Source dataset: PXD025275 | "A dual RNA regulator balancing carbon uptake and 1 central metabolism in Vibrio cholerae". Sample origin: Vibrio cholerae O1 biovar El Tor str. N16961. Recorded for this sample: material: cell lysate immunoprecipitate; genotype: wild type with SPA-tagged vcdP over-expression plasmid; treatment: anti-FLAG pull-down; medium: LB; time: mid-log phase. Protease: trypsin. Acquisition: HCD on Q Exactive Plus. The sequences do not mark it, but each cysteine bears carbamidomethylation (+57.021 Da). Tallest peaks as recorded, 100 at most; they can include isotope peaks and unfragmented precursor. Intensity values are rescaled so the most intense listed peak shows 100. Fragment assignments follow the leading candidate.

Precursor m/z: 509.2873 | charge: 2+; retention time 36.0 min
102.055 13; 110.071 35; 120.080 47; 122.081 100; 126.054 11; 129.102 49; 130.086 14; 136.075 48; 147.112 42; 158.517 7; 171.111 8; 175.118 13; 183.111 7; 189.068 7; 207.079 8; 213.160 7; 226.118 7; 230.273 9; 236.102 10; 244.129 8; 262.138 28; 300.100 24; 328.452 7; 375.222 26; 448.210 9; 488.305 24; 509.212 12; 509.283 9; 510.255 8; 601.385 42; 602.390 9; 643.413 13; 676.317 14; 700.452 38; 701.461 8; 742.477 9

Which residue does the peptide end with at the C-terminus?
Lysine (K)

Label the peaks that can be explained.
147.112 [y1 +K]; 262.138 [y2 +D]; 375.222 [y3 +L]; 488.305 [y4 +L]; 601.385 [y5 +I]; 700.452 [y6 +V]; 129.102 [y1-H2O]; 130.086 [y1-NH3]; 244.129 [y2-H2O]; 300.100 [b2-H2O]; 509.283 [prec^2+]; 602.390 [y5 isotope]; 701.461 [y6 isotope]

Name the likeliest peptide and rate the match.
[Acetyl]-M[Oxidation]QVILLDK, secure

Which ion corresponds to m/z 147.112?
The m/z 147.112 peak is y1, meaning the last residue (K), charge 1+.

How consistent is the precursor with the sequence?
theoretical_mz=509.2861; error=+2.4 ppm.

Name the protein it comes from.
Large ribosomal subunit protein bL9 (rplI, Q9KUY9), residues 1 to 8.

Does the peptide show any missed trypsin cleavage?
None present.